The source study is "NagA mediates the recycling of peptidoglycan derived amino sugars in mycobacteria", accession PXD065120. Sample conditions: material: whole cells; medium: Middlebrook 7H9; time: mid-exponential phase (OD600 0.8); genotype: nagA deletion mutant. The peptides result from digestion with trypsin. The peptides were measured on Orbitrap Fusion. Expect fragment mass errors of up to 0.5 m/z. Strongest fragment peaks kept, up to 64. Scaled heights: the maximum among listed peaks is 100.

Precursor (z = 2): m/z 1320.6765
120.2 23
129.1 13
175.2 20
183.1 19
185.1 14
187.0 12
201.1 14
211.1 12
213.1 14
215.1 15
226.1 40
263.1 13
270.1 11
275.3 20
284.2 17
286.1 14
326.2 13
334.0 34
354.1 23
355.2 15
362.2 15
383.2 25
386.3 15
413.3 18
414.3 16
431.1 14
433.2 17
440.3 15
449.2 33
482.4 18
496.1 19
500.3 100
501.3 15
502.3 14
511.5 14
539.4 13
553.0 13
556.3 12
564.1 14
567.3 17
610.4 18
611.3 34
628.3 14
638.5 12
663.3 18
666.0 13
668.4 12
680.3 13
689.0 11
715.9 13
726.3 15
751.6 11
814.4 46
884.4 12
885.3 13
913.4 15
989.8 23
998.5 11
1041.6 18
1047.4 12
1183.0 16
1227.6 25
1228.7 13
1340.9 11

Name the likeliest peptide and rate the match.
VDFADDPIGDLAALWQVWQPQKK
Confidence: 0.99

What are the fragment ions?
275.3	y2 +KK
500.3	y4 +PQ
628.3	y5 +Q
814.4	y6 +W
1041.6	y8 +QV
1227.6	y9 +W
989.8	y17++
215.1	b2 +VD
362.2	b3 +F
433.2	b4 +A
663.3	b6 +DD
129.1	y1-H2O
386.3	y3-NH3
482.4	y4-H2O
610.4	y5-H2O
611.3	y5-NH3
187.0	a2
334.0	a3
501.3	y4 isotope
1228.7	y9 isotope

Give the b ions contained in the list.
b2, b3, b4 and b6.

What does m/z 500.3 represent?
m/z 500.3 represents y4, namely the last 4 residues (PQKK), charge 1+.

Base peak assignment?
For m/z 500.3, the assignment is y4: the last 4 residues (PQKK), charge 1+.